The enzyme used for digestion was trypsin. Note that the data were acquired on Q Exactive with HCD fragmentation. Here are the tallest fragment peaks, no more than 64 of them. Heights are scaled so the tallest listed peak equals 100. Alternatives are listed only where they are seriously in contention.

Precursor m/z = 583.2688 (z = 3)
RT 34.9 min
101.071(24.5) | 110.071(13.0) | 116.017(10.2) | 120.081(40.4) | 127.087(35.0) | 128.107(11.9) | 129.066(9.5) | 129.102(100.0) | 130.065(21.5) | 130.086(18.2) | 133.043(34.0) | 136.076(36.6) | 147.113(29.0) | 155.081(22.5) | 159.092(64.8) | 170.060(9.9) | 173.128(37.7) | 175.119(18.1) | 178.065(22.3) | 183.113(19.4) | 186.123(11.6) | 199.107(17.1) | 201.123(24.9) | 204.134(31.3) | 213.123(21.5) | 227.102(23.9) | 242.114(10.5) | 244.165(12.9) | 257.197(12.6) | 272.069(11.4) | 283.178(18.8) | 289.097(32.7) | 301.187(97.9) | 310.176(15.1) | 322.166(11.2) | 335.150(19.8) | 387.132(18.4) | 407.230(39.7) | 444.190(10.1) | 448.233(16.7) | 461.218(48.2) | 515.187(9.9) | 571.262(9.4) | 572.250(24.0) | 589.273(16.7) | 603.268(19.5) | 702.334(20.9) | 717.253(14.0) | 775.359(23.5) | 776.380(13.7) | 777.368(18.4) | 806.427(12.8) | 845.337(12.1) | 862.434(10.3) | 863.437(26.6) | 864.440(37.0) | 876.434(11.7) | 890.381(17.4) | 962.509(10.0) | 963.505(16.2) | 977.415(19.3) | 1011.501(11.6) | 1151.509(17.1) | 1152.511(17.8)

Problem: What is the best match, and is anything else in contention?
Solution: KKPEC(+57.02)QSDWQC(+57.02)PGK
Confidence: 0.99

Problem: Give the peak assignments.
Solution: [(101.07, "Imm-Q"), (129.10, "b2++"), (130.09, "y1-NH3+"), (133.04, "Imm-C(cam)"), (147.11, "y1+"), (159.09, "Imm-W"), (186.12, "y2-H2O+"), (204.13, "y2+"), (257.20, "b2+"), (283.18, "y3-H2O+"), (301.19, "y3+"), (322.17, "b5++"), (387.13, "int. PEC(+57.02)"), (444.19, "y4-NH3+"), (461.22, "y4+"), (571.26, "b9-H2O++"), (572.25, "y5-NH3+"), (589.27, "y5+"), (717.25, "int. PEC(+57.02)QSD"), (775.36, "y6+"), (890.38, "y7+"), (977.42, "y8+")]

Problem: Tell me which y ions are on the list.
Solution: y1, y2, y3, y4, y5, y6, y7 and y8.

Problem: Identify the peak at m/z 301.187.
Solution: m/z 301.187 is labelled y3+, which refers to the last 3 residues (PGK), charge 1+.

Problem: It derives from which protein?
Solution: Antileukoproteinase (SLPI, P03973, Homo sapiens), residues 47 to 60.

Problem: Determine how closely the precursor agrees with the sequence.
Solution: m/z calculated: 583.2679. Resulting error: +1.6 ppm.